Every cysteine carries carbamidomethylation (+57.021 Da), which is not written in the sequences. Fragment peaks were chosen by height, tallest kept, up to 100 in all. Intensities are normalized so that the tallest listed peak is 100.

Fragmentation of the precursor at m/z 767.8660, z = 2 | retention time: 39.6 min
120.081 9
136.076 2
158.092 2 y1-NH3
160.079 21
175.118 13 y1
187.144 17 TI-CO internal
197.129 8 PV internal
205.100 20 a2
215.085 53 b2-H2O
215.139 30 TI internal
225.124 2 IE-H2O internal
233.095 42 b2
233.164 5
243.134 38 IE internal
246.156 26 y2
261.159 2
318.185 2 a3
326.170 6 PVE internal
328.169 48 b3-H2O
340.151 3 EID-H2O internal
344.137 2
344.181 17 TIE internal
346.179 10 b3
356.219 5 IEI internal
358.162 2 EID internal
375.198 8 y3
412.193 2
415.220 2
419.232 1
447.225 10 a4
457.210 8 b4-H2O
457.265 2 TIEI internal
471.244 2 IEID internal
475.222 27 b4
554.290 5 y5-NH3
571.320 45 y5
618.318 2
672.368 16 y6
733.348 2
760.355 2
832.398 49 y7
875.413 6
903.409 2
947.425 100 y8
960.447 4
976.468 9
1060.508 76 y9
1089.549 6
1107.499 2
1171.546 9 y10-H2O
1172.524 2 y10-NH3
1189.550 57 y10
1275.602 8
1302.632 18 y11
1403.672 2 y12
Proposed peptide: MTIEIDCTPVEAR, probability 99%
Modifications: only the fixed ones | Chemical formula: C63H107N17O23S2 | Precursor mass error: +0.5 ppm | Explained intensity: 90% | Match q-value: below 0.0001 | Species: Caulobacter vibrioides | Measured neutral mass: 1533.717 Da

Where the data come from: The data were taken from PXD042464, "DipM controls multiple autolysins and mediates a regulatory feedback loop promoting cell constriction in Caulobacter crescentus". Sample origin: Caulobacter vibrioides. Conditions of this sample: strain: NA1000 derivative; material: cells; extract: anti-FLAG co-immunoprecipitation after formaldehyde crosslinking. Digest: trypsin. MS2 spectra: HCD, acquired on Q Exactive Plus.